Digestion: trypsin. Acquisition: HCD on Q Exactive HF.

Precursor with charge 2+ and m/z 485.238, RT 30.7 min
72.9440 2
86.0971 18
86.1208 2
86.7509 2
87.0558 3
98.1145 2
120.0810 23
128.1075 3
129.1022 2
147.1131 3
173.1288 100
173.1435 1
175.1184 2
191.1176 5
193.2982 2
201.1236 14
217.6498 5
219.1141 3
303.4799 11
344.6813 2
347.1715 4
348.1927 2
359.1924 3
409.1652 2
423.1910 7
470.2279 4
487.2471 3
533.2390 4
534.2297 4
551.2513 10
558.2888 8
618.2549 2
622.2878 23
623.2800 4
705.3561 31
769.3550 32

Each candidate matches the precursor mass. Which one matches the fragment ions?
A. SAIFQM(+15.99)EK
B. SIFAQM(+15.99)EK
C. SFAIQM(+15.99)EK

SIFAQM(+15.99)EK, candidate B. Tally of matched b and y ions: 3 for A, 7 for B and 3 for C.

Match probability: 0.99
Annotation:
- 173.1288: a2+
- 769.3550: y6+
- 705.3561: y6-CH4SO+
- 120.0810: imm F
- 622.2878: y5+
- 86.0971: imm L/I
- 201.1236: b2+
- 551.2513: y4+
- 558.2888: y5-CH4SO+
- 423.1910: y3+
- 191.1176: int. FA-CO
- 347.1715: int. FAQ
- 533.2390: y4-H2O+
- 359.1924: y3-CH4SO+
- 219.1141: int. FA
- 147.1131: y1+
- 348.1927: b3+
- 129.1022: y1-H2O+